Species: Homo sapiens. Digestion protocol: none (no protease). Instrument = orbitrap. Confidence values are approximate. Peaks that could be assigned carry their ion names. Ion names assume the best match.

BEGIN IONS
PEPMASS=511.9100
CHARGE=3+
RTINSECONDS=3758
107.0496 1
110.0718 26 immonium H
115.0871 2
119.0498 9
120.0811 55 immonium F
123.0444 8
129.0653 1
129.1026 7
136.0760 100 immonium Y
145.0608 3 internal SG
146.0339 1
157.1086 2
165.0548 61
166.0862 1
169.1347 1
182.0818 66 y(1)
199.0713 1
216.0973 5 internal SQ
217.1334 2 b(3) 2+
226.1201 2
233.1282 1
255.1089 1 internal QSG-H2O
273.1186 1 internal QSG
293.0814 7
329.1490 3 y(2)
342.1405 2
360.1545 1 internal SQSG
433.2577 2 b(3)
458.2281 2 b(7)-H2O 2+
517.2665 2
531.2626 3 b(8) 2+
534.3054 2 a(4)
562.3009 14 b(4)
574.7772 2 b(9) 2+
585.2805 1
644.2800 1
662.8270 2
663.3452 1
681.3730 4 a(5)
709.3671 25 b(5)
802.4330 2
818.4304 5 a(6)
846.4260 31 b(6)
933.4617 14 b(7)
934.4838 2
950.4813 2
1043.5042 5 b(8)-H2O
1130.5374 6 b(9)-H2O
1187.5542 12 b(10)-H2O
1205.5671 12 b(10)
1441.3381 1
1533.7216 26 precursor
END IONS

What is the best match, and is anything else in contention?
RYIEFHSQSGFY 0.99

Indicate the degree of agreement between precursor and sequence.
The m/z calculates to 511.9089, so the error is +2.2 ppm.

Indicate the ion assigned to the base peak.
The peak at m/z 136.0760 is assigned to immonium Y, which represents the immonium ion of tyrosine.